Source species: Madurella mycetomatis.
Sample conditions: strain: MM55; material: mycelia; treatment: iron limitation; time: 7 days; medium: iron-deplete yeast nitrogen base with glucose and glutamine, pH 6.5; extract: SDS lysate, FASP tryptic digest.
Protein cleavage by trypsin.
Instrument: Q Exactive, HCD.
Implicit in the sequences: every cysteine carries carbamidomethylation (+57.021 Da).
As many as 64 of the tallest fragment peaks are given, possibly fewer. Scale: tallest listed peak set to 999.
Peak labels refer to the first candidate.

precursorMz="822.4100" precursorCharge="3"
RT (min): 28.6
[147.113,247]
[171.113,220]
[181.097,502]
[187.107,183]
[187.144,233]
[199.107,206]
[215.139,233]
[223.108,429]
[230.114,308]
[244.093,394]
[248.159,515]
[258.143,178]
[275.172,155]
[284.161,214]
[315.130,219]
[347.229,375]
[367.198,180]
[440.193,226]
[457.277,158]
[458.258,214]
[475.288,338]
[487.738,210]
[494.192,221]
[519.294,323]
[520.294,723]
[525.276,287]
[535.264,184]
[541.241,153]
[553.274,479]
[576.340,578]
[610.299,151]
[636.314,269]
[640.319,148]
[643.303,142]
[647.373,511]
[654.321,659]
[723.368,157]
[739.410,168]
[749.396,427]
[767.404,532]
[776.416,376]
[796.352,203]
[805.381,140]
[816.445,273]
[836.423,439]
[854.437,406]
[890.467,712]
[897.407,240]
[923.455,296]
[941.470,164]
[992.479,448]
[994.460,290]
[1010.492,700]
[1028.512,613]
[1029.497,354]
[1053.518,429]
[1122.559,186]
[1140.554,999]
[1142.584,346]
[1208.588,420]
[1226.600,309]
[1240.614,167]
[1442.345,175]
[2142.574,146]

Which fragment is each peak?
147.113 = y1 +K, 248.159 = y2 +T, 347.229 = y3 +V, 475.288 = y4 +Q, 576.340 = y5 +T, 647.373 = y6 +A, 776.416 = y7 +E, 1053.518 = y9 +YN, 1140.554 = y10 +S, 215.139 = b2 +IT, 553.274 = b6, 654.321 = b7 +T, 767.404 = b8 +I, 854.437 = b9 +S, 941.470 = b10 +S, 1226.600 = b13 +SPT, 457.277 = y4-H2O, 458.258 = y4-NH3, 284.161 = b3-H2O, 535.264 = b6-H2O, 636.314 = b7-H2O, 749.396 = b8-H2O, 836.423 = b9-H2O, 923.455 = b10-H2O, 1010.492 = b11-H2O, 1208.588 = b13-H2O, 187.144 = a2, 525.276 = a6, 739.410 = a8, 171.113 = internal-PT-CO, 181.097 = internal-PT-H2O, 187.107 = internal-VS, 199.107 = internal-PT, 230.114 = internal-TQ, 244.093 = internal-NE, 315.130 = internal-NEA, 494.192 = internal-SYNE

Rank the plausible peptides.
- ITSGGHTISSSPTVSYNEATQVTK (0.99)

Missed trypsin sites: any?
No missed sites.

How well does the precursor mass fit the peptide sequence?
A theoretical m/z of 822.4100 puts the error at 0.0 ppm.

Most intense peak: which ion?
That peak, m/z 1140.554, is y10: the last 10 residues (SYNEATQVTK), charge 1+.